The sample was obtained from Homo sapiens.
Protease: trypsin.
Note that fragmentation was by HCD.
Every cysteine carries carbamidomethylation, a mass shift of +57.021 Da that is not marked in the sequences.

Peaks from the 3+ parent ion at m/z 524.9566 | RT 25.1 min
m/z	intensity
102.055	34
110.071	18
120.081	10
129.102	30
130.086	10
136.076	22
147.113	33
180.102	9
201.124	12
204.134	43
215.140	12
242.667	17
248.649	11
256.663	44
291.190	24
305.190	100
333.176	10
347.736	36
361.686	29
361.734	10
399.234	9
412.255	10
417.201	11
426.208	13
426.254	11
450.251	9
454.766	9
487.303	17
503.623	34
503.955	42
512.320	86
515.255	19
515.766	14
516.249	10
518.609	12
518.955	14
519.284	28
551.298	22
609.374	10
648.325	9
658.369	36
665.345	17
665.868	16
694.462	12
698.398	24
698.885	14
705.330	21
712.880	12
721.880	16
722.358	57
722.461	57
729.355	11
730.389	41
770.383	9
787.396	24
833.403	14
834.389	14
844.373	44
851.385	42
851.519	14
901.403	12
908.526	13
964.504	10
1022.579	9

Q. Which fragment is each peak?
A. 102.055 = E immonium; 129.102 = y1-H2O; 130.086 = y1-NH3; 147.113 = y1; 215.140 = a2; 256.663 = b4++; 305.190 = b5++; 333.176 = y5++; 361.686 = y6++; 361.734 = b6++; 399.234 = b3; 417.201 = y7-H2O++; 426.208 = y7++; 426.254 = b7++; 450.251 = y3; 454.766 = b8++; 487.303 = y4-CH4SO; 503.623 = parent-CH4SO+++; 503.955 = parent-CH4SO+++ isotope; 512.320 = b4; 518.955 = parent-H2O+++; 519.284 = parent-NH3+++; 551.298 = y4; 609.374 = b5; 648.325 = y5-NH3; 658.369 = y6-CH4SO; 665.345 = y5; 665.868 = y11++; 694.462 = a6; 705.330 = y6-NH3; 721.880 = y12-NH3++; 722.358 = y6; 722.461 = b6; 730.389 = y12++; 833.403 = y7-H2O; 834.389 = y7-NH3; 908.526 = b8; 964.504 = y8; 1022.579 = b9

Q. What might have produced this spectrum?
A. {"IERLPLEGNTM(ox)RK": 0.99}

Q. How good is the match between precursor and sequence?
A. theoretical_mz=524.9557; error=+1.7 ppm.